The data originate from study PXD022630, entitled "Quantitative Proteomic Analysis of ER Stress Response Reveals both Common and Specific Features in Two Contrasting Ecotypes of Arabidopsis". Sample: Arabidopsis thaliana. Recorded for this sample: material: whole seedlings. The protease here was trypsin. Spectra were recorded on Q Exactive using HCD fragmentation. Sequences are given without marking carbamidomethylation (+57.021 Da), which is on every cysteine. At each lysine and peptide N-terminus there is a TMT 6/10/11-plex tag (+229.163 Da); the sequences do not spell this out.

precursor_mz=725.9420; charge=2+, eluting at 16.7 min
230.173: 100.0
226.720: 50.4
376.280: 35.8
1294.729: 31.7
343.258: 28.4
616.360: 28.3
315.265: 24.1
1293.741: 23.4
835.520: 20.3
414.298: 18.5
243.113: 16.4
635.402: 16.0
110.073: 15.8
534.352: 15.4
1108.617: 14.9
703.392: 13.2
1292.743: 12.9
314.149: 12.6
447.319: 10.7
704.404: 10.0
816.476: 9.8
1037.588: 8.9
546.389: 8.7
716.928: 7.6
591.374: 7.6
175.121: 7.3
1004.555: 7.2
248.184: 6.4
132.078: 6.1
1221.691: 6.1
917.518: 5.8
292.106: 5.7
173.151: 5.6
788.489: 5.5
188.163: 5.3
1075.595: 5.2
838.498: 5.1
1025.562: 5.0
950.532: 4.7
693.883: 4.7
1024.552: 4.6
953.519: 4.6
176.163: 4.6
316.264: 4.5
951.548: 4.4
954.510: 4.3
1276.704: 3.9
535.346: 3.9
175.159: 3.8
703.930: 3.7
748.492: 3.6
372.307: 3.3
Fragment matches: 230.173 -> tag ion, 315.265 -> a(1), 316.264 -> a(1) isotope, 343.258 -> b(1), 376.280 -> y(1), 414.298 -> b(2), 447.319 -> y(2), 534.352 -> y(3), 535.346 -> y(3) isotope, 616.360 -> b(4), 635.402 -> y(4), 703.392 -> b(5), 704.404 -> b(5) isotope, 716.928 -> precursor-H2O++, 748.492 -> y(5), 788.489 -> a(6), 816.476 -> b(6), 835.520 -> y(6), 917.518 -> b(7), 1004.555 -> b(8), 1037.588 -> y(8), 1075.595 -> b(9), 1108.617 -> y(9)
Proposed sequence: IASDSITSAK
How sure: confident
PTMs: only the fixed ones | Chemical formula: C57[13C]8H113N13[15N]2O21 | Theoretical neutral mass: 1449.8445 Da | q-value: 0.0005 | Neutral mass: 1449.869 Da | Stretches of unproven order: S3-D4